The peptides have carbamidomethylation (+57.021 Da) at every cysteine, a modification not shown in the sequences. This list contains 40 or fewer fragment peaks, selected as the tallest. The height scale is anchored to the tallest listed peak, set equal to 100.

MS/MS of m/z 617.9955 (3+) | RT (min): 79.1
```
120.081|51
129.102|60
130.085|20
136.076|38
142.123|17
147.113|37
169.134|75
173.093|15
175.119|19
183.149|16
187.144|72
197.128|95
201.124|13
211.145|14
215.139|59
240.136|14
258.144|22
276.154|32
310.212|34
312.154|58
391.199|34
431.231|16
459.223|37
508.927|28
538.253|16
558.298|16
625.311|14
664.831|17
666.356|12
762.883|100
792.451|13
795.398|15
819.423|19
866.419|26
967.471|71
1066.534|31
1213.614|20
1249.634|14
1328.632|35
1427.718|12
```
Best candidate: ITLPVDFVTAEKFDEK
Conf.: very high
Mods: none | Elemental formula: C86H134N18O27 | Intensity explained: 82% | Bonds covered: 13 of 15 | Protein: Phosphoglycerate kinase (pgk1, A0A8C4IFY6) | Organism: Dicentrarchus labrax | Measured neutral mass: 1850.965 Da | Order not shown by the fragments: I1-T2, F13-D14
Labelled peaks:
```
120.081|51 "imm. F"
129.102|60 "y1-H2O"
130.085|20 "y1-NH3"
136.076|38 "n/a"
142.123|17 "n/a"
147.113|37 "y1"
169.134|75 "n/a"
173.093|15 "int(TA)"
175.119|19 "n/a"
183.149|16 "int(LP-CO)"
187.144|72 "a2"
197.128|95 "b2-H2O"
201.124|13 "int(VT)"
211.145|14 "int(LP)"
215.139|59 "b2"
240.136|14 "n/a"
258.144|22 "y2-H2O"
276.154|32 "y2"
310.212|34 "b3-H2O"
312.154|58 "int(PVD)"
391.199|34 "int(KFD)"
431.231|16 "n/a"
459.223|37 "int(PVDF)"
508.927|28 "y13³⁺"
538.253|16 "y4"
558.298|16 "n/a"
625.311|14 "n/a"
664.831|17 "y11²⁺"
666.356|12 "y5"
762.883|100 "y13²⁺"
792.451|13 "n/a"
795.398|15 "y6"
819.423|19 "y14²⁺"
866.419|26 "y7"
967.471|71 "y8"
1066.534|31 "y9"
1213.614|20 "y10"
1249.634|14 "n/a"
1328.632|35 "y11"
1427.718|12 "y12"
```

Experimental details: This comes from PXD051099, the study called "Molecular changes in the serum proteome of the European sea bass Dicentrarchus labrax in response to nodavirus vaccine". The sample was prepared from Dicentrarchus labrax. Conditions of this sample: material: blood serum. The proteins were cleaved with trypsin. MS instrument: Orbitrap Exploris 480.